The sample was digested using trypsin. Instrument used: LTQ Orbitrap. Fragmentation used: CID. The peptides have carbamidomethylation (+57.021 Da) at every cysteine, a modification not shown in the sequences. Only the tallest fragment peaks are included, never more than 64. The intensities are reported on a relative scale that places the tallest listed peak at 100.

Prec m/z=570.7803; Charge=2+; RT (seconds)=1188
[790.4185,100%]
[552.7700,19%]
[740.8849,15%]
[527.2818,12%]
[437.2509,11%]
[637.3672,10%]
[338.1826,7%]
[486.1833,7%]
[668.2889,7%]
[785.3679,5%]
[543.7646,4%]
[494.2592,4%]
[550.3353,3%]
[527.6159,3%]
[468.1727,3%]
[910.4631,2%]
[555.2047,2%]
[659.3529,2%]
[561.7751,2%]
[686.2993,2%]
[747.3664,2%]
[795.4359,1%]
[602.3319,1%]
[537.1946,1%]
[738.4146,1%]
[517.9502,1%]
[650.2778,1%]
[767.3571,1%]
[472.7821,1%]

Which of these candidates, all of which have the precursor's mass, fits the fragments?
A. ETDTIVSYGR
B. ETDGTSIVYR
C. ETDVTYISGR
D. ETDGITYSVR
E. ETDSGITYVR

B, peptide ETDGTSIVYR. Compare the matched b and y ions: 2 for A, 7 for B, 2 for C, 3 for D and 3 for E.

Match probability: 0.99
Assignments: 338.1826 [y(2) +YR] | 437.2509 [y(3) +V] | 550.3353 [y(4) +I] | 637.3672 [y(5) +S] | 738.4146 [y(6) +T] | 795.4359 [y(7) +G] | 910.4631 [y(8) +D] | 486.1833 [b(5)-18] | 686.2993 [b(7)-18] | 785.3679 [b(8)-18] | 561.7751 [precursor-18^2]